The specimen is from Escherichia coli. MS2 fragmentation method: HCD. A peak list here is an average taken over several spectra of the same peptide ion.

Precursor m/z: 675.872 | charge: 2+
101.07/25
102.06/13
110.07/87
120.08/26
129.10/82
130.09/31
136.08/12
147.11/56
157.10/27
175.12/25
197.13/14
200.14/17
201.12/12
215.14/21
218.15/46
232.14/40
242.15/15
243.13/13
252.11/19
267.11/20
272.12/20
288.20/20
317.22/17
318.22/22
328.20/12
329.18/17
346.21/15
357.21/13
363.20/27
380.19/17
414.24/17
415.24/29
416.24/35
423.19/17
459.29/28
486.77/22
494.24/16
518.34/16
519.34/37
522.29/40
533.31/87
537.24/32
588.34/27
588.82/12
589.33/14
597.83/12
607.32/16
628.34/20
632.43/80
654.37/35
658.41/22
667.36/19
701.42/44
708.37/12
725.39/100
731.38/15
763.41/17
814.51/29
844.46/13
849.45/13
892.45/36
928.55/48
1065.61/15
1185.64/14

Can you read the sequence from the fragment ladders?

The 2+ precursor ion, m/z 675.872, has neutral mass 1349.729 Da.

y ladder from the C-terminus, baseline water + proton = 19.018:
y1 147.11: +128.09 = K
y2 218.15: +71.04 = A
y3 346.21: +128.06 = Q
y4 459.29: +113.08 = L/I
y5 588.34: +129.05 = E
y6 701.42: +113.08 = L/I
y7 814.51: +113.09 = L/I
y8 928.55: +114.04 = N
y9 1065.61: +137.06 = H
Step from the last y ion to MH+: 285.13 = a gap that could be E + R

The b series is read from the N-terminus and starts from a proton (1.007):
b ion 157.10: +156.09 = a gap that could be R, or G + V
b ion 537.24: +380.14 = a stretch of undetermined residues
b ion 763.41: +226.17 = possibly L/I + L/I
b ion 892.45: +129.04 = E

Given the precursor mass, the b ion at 157.10 and the y ion at 1065.61 break bonds that are 129.03 apart: E

What the steps support is {156.09}EHNLLELQAK; they leave the rest open. Leu and Ile weigh the same, so both are written L.

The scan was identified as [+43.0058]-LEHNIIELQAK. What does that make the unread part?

156.09 = [+43.0058]-L (calculated 156.090)
The whole peptide comes to 1349.730 Da, against 1349.729 measured.

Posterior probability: 99%
Ions assigned: immonium Q (101.07) | immonium E (102.06) | immonium H (110.07) | a1 (129.10) | y1-17 (130.09) | y1 (147.11) | b1 (157.10) | y2-18 (200.14) | y2-17 (201.12) | int. IE-28 (215.14) | y2 (218.15) | int. LQ (242.15) | int. IE (243.13) | int. HN (252.11) | int. EH (267.11) | y3-18 (328.20) | y3-17 (329.18) | y3 (346.21) | y4 (459.29) | int. EHNI (494.24) | y9^2+ (533.31) | b4 (537.24) | y5 (588.34) | y10-18^2+ (588.82) | y10-18^2+ M+1 (589.33) | y10^2+ (597.83) | p-17^2+ (667.36) | y6 (701.42) | b6 (763.41) | y7 (814.51) | b7 (892.45) | y8 (928.55) | y9 (1065.61)